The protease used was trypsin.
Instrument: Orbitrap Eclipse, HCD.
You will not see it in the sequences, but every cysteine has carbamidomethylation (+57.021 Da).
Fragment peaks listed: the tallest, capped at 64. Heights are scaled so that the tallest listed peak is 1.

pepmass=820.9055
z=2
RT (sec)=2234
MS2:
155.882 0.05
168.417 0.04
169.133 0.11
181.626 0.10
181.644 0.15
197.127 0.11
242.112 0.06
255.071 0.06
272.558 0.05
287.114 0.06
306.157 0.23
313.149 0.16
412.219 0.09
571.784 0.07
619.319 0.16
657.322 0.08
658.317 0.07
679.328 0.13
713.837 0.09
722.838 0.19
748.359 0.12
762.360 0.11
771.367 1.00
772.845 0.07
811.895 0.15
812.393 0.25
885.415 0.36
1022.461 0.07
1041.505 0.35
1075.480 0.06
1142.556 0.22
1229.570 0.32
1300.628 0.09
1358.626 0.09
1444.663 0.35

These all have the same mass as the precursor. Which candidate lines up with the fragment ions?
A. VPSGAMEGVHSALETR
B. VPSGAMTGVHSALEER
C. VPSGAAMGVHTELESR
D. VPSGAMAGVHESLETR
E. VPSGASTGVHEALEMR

E, that is, VPSGASTGVHEALEMR. Count the b and y ions that match: 7 for A, 7 for B, 7 for C, 7 for D and 15 for E.

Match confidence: 0.99
Fragment annotation:
y(15)++ 771.367
y(7)+ 885.415
y(14)+ 1444.663
y(9)+ 1041.505
y(11)+ 1229.570
prec-NH3++ 812.393
y(2)+ 306.157
y(10)+ 1142.556
y(14)++ 722.838
y(5)+ 619.319
internal-PSGA 313.149
prec-H2O++ 811.895
y(13)++ 679.328
y(6)+ 748.359
b(2)+ 197.127
a(2)+ 169.133
y(15)-H2O++ 762.360
y(12)+ 1300.628
b(5)+ 412.219
y(14)-H2O++ 713.837
b(8)+ 657.322
y(10)++ 571.784
internal-PSG 242.112